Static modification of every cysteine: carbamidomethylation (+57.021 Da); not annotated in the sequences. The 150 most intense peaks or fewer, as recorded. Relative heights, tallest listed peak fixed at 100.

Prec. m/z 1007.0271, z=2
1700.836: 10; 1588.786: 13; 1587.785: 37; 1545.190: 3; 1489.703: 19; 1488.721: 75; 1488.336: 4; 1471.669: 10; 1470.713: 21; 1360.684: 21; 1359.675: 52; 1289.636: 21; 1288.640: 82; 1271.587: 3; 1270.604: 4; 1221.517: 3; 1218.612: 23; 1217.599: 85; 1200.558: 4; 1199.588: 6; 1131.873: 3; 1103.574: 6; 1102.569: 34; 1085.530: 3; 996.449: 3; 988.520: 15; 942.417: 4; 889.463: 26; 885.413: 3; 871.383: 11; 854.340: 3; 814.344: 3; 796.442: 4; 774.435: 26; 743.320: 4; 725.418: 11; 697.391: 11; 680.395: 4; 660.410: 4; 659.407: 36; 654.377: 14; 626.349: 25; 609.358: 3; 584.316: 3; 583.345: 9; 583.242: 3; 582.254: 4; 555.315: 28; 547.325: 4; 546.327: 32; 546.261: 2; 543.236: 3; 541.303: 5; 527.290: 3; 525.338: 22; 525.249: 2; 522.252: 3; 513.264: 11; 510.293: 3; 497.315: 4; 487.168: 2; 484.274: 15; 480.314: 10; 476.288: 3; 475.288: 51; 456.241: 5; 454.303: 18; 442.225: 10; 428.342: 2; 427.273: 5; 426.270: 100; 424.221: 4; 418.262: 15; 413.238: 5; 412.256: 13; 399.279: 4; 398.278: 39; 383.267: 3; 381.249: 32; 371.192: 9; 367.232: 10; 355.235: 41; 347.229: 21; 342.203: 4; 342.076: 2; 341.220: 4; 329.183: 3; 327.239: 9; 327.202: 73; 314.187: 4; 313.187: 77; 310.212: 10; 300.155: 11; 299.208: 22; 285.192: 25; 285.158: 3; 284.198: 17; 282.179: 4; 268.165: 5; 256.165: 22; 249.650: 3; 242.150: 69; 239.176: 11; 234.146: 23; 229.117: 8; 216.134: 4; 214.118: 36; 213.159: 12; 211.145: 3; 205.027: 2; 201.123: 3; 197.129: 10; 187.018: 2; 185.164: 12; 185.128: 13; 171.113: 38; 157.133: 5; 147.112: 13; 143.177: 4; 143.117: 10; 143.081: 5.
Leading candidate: VAAALVEAAN(+0.98)NVDDLAGALSK
Certainty: highly likely
Modifications: deamidation on N10
Molecular formula: C86H145N23O32
Calculated monoisotopic mass: 2012.0426 Da
Mass error: -1.5 ppm
Backbone bonds with an ion: 19 of 20
Order not shown by the fragments: V1-A2
Assignments:
147.112 y1+
234.146 y2+
347.229 y3+
418.262 y4+
475.288 y5+
546.327 y6+
659.407 y7+
774.435 y8+
889.463 y9+
988.520 y10+
1102.569 y11+
1217.599 y12+
1288.640 y13+
1359.675 y14+
1488.721 y15+
1587.785 y16+
171.113 b2+
242.150 b3+
313.187 b4+
426.270 b5+
525.338 b6+
654.377 b7+
725.418 b8+
216.134 y2-H2O+
1199.588 y12-H2O+
1470.713 y15-H2O+
143.117 a2+
285.192 a4+
398.278 a5+
143.081 internal AA
157.133 internal AL-CO
185.128 internal AL
185.164 internal LV-CO
201.123 internal LS
213.159 internal LV
214.118 internal NV
229.117 internal VE
256.165 internal AAL
284.198 internal ALV
300.155 internal VEA
327.202 internal AAAL
329.183 internal GALS
342.203 internal LVE
355.235 internal AALV
371.192 internal VEAA
413.238 internal ALVE
314.187 b4+ isotope
399.279 a5+ isotope
427.273 b5+ isotope
476.288 y5+ isotope
660.410 y7+ isotope
1103.574 y11+ isotope
1218.612 y12+ isotope
1289.636 y13+ isotope
1360.684 y14+ isotope
1588.786 y16+ isotope

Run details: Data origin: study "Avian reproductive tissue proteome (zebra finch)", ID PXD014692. This one is from Taeniopygia guttata. Recorded for this sample: run type: fraction series; extract: RIPA buffer protein extract, SDS-PAGE in-gel tryptic digest. Protein digestion was performed with trypsin. The mass spectrometer used was Q Exactive, with HCD as the fragmentation method.